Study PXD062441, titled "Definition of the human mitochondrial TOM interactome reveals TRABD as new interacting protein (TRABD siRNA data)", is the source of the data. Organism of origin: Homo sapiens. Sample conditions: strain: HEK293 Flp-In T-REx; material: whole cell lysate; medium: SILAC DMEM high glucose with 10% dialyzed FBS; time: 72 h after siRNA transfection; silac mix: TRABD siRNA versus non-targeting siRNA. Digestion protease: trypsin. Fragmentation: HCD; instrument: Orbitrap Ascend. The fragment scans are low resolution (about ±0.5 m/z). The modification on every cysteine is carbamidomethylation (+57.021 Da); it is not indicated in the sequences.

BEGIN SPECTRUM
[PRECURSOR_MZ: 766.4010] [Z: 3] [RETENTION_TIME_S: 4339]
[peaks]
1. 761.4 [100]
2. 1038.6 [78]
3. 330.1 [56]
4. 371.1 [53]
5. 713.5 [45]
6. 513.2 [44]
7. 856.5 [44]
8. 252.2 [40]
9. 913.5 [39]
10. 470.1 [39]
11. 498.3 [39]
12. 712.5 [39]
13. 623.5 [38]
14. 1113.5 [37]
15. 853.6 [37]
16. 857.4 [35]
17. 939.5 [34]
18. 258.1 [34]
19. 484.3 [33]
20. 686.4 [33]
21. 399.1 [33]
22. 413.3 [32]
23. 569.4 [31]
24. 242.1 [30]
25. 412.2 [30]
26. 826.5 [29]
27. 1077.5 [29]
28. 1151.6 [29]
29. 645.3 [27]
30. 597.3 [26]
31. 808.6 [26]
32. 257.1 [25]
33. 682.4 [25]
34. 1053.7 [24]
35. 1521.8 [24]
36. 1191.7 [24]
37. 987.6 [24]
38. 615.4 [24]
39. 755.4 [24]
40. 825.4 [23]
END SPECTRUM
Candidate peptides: {"DDVFLSVPCILGQNGISDLVK(+8.01)": "90%"}
Mods: a heavy SILAC label on K21 | Matched intensity: 30% | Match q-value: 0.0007 | Protein: L-lactate dehydrogenase A chain (LDHA, P00338)
Fragment annotation:
242.1 y4^2
569.4 y5
682.4 y6
853.6 y8
1038.6 y10
1151.6 y11
1521.8 y14
761.4 y14^2
330.1 b3
808.6 b15^2